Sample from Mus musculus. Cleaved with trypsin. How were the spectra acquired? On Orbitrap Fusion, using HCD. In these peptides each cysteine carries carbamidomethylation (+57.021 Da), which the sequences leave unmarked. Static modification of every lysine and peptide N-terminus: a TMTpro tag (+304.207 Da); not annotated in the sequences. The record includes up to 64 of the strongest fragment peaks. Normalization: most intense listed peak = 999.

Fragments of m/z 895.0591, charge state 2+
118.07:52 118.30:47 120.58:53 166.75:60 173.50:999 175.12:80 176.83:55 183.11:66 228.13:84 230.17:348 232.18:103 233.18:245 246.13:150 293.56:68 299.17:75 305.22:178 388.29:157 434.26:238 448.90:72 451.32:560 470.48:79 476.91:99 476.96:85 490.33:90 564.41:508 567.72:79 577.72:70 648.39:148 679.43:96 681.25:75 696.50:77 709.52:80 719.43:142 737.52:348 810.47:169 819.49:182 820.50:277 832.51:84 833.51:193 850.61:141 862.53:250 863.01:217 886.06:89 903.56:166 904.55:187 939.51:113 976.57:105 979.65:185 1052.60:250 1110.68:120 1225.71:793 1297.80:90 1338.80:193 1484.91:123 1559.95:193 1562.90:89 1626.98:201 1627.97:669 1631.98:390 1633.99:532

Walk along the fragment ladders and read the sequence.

For the precursor at m/z 895.0591 in charge state 2+, the neutral mass is 1788.104 Da.

y fragments, read from the C-terminus, starting with one water and one proton (19.018):
y1 451.32: +432.30 = K(+304.21)
y2 564.41: +113.09 = L/I
y3 679.43: +115.02 = D
y4 810.47: +131.04 = M
y5 939.51: +129.04 = E
y6 1052.60: +113.09 = L/I
Gap from the last y ion to MH+: 736.51 = K(+304.21) with the terminal +304.21

b ions, from the N-terminus, starting at a proton (1.007):
b1 737.52: +736.51 = K(+304.21) with the terminal +304.21
b2 850.61: +113.09 = L/I
b3 979.65: +129.04 = E
b4 1110.68: +131.03 = M
b5 1225.71: +115.03 = D
b6 1338.80: +113.09 = L/I
Delta mass, final b ion to full peptide (MH+ minus water): 432.30 = K(+304.21)

The matching sequence is KLEMDLK, which has a calculated mass of 1788.100 Da. These steps cannot tell L from I.

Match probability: 0.99
Ion assignments: 451.32 -> y1 | 564.41 -> y2 | 679.43 -> y3 | 810.47 -> y4 | 939.51 -> y5 | 1052.60 -> y6 | 737.52 -> b1 | 850.61 -> b2 | 979.65 -> b3 | 1110.68 -> b4 | 1225.71 -> b5 | 1338.80 -> b6 | 709.52 -> a1 | 886.06 -> precursor-H2O++ | 305.22 -> whole tag
Likely co-fragmented peptide: EITALAPSTM[+15.9949]K [z=2] - 648.39 -> b3 | 719.43 -> b4 | 832.51 -> b5 | 903.56 -> b6